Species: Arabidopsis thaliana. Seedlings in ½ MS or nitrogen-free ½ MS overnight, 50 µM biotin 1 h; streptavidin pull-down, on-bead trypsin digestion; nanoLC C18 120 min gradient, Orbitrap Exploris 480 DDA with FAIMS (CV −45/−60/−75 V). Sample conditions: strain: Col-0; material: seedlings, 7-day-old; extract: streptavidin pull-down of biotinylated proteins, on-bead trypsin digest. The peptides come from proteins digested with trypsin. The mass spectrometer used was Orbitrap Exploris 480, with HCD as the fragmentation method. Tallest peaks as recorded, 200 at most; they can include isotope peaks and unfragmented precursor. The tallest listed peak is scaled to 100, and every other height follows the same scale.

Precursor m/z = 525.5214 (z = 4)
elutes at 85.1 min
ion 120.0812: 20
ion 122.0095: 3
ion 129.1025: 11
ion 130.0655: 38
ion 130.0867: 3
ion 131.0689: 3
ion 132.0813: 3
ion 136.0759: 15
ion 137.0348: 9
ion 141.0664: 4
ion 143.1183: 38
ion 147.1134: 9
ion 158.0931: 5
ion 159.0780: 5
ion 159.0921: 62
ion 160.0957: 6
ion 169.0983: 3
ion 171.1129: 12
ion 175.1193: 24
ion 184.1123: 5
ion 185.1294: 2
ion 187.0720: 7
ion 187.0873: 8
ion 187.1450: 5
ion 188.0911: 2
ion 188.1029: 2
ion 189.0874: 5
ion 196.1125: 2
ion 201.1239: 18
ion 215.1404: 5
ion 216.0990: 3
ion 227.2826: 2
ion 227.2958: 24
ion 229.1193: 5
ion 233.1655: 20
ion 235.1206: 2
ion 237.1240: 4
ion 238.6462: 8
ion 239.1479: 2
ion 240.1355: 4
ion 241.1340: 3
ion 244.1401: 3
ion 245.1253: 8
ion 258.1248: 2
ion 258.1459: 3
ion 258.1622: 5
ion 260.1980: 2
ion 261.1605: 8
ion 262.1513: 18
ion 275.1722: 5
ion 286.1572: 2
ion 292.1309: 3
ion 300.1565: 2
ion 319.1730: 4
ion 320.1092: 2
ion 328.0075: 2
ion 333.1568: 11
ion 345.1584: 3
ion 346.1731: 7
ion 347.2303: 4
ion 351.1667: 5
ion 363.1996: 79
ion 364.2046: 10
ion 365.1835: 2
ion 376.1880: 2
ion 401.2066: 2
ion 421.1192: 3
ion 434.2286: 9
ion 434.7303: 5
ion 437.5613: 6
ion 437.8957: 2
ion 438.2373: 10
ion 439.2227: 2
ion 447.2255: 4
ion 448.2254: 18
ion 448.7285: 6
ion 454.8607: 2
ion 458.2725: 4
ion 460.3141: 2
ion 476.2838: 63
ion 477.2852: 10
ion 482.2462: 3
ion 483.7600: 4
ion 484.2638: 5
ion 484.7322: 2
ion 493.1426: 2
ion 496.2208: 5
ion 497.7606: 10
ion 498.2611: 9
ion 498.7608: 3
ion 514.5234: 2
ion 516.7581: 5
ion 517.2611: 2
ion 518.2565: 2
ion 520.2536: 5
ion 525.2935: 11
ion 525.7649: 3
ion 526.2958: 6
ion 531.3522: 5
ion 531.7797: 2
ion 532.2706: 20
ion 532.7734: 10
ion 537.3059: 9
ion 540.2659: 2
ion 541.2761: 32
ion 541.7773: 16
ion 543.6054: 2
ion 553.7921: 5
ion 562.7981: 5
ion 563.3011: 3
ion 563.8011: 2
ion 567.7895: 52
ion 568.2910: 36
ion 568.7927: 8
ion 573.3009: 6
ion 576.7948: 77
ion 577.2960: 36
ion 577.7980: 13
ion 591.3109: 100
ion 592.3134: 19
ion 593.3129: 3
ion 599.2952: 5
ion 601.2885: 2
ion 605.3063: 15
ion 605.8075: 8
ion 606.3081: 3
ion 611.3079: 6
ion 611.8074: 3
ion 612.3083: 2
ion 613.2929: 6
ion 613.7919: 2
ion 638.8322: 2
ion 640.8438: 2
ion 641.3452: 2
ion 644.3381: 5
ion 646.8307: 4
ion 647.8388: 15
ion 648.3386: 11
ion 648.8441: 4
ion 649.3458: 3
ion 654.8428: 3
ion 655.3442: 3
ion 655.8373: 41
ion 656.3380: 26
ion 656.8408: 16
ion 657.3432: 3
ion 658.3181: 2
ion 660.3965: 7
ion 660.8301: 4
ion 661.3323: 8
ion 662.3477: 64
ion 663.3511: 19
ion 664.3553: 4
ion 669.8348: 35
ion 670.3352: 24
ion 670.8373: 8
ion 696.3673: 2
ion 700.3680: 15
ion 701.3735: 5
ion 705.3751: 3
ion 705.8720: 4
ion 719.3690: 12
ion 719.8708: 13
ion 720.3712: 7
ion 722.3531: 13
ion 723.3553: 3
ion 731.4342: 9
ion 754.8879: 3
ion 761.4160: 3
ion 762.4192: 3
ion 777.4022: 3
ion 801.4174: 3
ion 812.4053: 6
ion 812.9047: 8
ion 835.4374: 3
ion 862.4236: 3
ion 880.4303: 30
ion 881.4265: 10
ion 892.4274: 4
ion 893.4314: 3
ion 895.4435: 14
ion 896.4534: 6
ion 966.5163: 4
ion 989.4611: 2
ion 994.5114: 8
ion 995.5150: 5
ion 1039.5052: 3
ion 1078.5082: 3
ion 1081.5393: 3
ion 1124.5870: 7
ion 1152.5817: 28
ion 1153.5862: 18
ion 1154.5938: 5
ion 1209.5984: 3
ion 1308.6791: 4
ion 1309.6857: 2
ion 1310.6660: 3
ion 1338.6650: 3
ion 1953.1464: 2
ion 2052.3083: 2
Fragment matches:
y1 +R: 175.1193
y2 +S: 262.1513
y3 +T: 363.1996
y4 +I: 476.2838
y4^2+: 238.6462
y5 +D: 591.3109
y6 +A: 662.3477
y7 +V: 761.4160
y13^2+: 719.8708
b2 +LF: 261.1605
b3 +D: 376.1880
b5 +ER: 661.3323
b7 +PH: 895.4435
b7^2+: 448.2254
b8 +V: 994.5114
b8^2+: 497.7606
b9 +S: 1081.5393
b9^2+: 541.2761
b10 +A: 1152.5817
b10^2+: 576.7948
b11 +W: 1338.6650
b11^2+: 669.8348
b12^2+ +V: 719.3690
b13^2+ +A: 754.8879
b14^2+ +D: 812.4053
y1-NH3: 158.0931
y2-H2O: 244.1401
y2-NH3: 245.1253
y3-NH3: 346.1731
y4-H2O: 458.2725
y5-H2O: 573.3009
y6-H2O: 644.3381
b7-H2O^2+: 439.2227
b9-H2O^2+: 532.2706
b10-H2O^2+: 567.7895
b11-H2O^2+: 660.8301
a2: 233.1655
a8: 966.5163
a10: 1124.5870
a11: 1310.6660
internal-SA-H2O: 141.0664
internal-VA-CO: 143.1183
internal-SA: 159.0780
internal-VA: 171.1129
internal-AD: 187.0720
internal-IT-CO: 187.1450
internal-TS: 189.0874
internal-DI-CO: 201.1239
internal-IT: 215.1404
internal-DI: 229.1193
internal-PH: 235.1206
internal-VSA-H2O: 240.1355
internal-AW: 258.1248
internal-VSA: 258.1459
internal-WV-CO: 258.1622
internal-WV: 286.1572
internal-ADI: 300.1565
internal-SAW: 345.1584
internal-ADIT: 401.2066
imm F: 120.0812
imm W: 159.0921
imm W isotope: 160.0957
y4^2+ isotope: 239.1479
y3 isotope: 364.2046
b7^2+ isotope: 448.7285
y4 isotope: 477.2852
b8^2+ isotope: 498.2611
b8^2+ 2nd isotope: 498.7608
b9-H2O^2+ isotope: 532.7734
b9^2+ isotope: 541.7773
b10-H2O^2+ isotope: 568.2910
b10-H2O^2+ 2nd isotope: 568.7927
b10^2+ isotope: 577.2960
b10^2+ 2nd isotope: 577.7980
y5 isotope: 592.3134
y5 2nd isotope: 593.3129
y6 isotope: 663.3511
y6 2nd isotope: 664.3553
b11^2+ isotope: 670.3352
b11^2+ 2nd isotope: 670.8373
y13^2+ isotope: 720.3712
y7 isotope: 762.4192
b14^2+ isotope: 812.9047
b7 isotope: 896.4534
b8 isotope: 995.5150
b10 isotope: 1153.5862
b10 2nd isotope: 1154.5938
Top hit: LFDERPHVSAWVADITSR
Posterior probability: 0.99
Molecular formula: C94H143N27O28 | Theoretical neutral mass: 2098.0596 Da | Precursor mass error: -1.5 ppm | Bond coverage: 14 of 17 | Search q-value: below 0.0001 | Neutral mass: 2098.056 Da